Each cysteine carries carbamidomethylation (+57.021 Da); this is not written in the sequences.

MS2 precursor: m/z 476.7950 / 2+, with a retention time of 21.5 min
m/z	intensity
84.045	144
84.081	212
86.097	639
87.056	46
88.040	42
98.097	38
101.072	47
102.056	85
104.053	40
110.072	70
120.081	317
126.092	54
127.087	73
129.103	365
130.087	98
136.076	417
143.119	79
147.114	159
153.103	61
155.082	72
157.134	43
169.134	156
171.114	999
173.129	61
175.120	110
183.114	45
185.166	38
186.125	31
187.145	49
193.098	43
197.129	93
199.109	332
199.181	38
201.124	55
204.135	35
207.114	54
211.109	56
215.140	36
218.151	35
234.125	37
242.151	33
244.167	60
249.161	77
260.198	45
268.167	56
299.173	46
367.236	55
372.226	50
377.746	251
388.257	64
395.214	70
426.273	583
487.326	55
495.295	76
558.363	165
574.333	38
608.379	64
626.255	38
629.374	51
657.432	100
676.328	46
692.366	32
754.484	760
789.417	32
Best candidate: TPPVAVQLK [near certain, 99%]
Modified residues: none
Elemental formula: C44H77N11O12
Theoretical neutral mass: 951.5753 Da
Matched intensity: 69%
Bond coverage: 8 of 8
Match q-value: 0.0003
Residues whose order the peaks leave open: none
Marked peaks:
84.045	144	Q-NH3 immonium
84.081	212	K-NH3 immonium
86.097	639	L/I immonium
87.056	46	?
88.040	42	?
98.097	38	?
101.072	47	Q immonium
102.056	85	?
104.053	40	?
110.072	70	?
120.081	317	?
126.092	54	?
127.087	73	?
129.103	365	y1-H2O
130.087	98	y1-NH3
136.076	417	?
143.119	79	?
147.114	159	y1
153.103	61	?
155.082	72	?
157.134	43	?
169.134	156	int(PV-CO)
171.114	999	a2
173.129	61	?
175.120	110	?
183.114	45	?
185.166	38	?
186.125	31	?
187.145	49	?
193.098	43	?
197.129	93	int(PV)
199.109	332	b2
199.181	38	?
201.124	55	?
204.135	35	?
207.114	54	?
211.109	56	?
215.140	36	?
218.151	35	?
234.125	37	?
242.151	33	int(QL)
244.167	60	y4^2
249.161	77	?
260.198	45	y2
268.167	56	a3
299.173	46	int(AVQ)
367.236	55	int(PVAV)
372.226	50	?
377.746	251	y7^2
388.257	64	y3
395.214	70	?
426.273	583	y8^2
487.326	55	y4
495.295	76	int(PVAVQ)
558.363	165	y5
574.333	38	?
608.379	64	int(PVAVQL)
626.255	38	?
629.374	51	?
657.432	100	y6
676.328	46	?
692.366	32	?
754.484	760	y7
789.417	32	?

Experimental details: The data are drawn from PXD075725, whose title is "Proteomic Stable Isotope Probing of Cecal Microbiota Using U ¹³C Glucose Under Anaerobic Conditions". Sample details: organism: mouse cecal microbiota; treatment: 100% U-13C glucose labelling; medium: deoxygenated M9 medium with 0.3 g/L sodium thioglycolate; setting: anaerobic incubation. Digestion was done with trypsin. Tandem mass spectra were obtained on Orbitrap Fusion Lumos by means of HCD fragmentation.